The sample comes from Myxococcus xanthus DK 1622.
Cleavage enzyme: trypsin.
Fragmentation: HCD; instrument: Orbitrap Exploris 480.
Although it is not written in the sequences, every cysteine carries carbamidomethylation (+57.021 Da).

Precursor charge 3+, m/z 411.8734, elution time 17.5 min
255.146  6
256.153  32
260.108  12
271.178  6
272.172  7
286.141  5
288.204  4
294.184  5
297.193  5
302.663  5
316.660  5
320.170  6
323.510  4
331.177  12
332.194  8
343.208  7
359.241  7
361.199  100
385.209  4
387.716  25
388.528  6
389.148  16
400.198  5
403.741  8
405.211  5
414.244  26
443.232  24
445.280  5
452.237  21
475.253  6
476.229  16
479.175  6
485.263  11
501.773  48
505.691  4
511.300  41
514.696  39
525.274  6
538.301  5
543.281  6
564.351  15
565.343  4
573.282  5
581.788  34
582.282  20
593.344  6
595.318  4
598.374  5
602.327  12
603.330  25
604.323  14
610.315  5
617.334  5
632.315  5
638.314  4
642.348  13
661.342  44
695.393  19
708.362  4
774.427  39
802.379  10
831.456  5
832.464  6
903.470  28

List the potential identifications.
ACVELGKDWR 99%

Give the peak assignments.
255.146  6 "?"
256.153  32 "?"
260.108  12 "int. CV"
271.178  6 "?"
272.172  7 "?"
286.141  5 "?"
288.204  4 "?"
294.184  5 "?"
297.193  5 "?"
302.663  5 "y4++"
316.660  5 "?"
320.170  6 "?"
323.510  4 "?"
331.177  12 "y5++"
332.194  8 "?"
343.208  7 "?"
359.241  7 "?"
361.199  100 "y2"
385.209  4 "?"
387.716  25 "y6++"
388.528  6 "?"
389.148  16 "int. CVE"
400.198  5 "?"
403.741  8 "?"
405.211  5 "?"
414.244  26 "?"
443.232  24 "y7-H2O++"
445.280  5 "?"
452.237  21 "y7++"
475.253  6 "?"
476.229  16 "y3"
479.175  6 "?"
485.263  11 "?"
501.773  48 "y8++"
505.691  4 "?"
511.300  41 "?"
514.696  39 "?"
525.274  6 "?"
538.301  5 "?"
543.281  6 "?"
564.351  15 "?"
565.343  4 "?"
573.282  5 "?"
581.788  34 "y9++"
582.282  20 "?"
593.344  6 "?"
595.318  4 "?"
598.374  5 "?"
602.327  12 "?"
603.330  25 "?"
604.323  14 "y4"
610.315  5 "?"
617.334  5 "?"
632.315  5 "?"
638.314  4 "?"
642.348  13 "?"
661.342  44 "y5"
695.393  19 "?"
708.362  4 "?"
774.427  39 "y6"
802.379  10 "?"
831.456  5 "?"
832.464  6 "?"
903.470  28 "y7"

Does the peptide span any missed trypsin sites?
1 altogether: after K7.

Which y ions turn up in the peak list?
y2, y3, y4, y5, y6, y7, y8 and y9.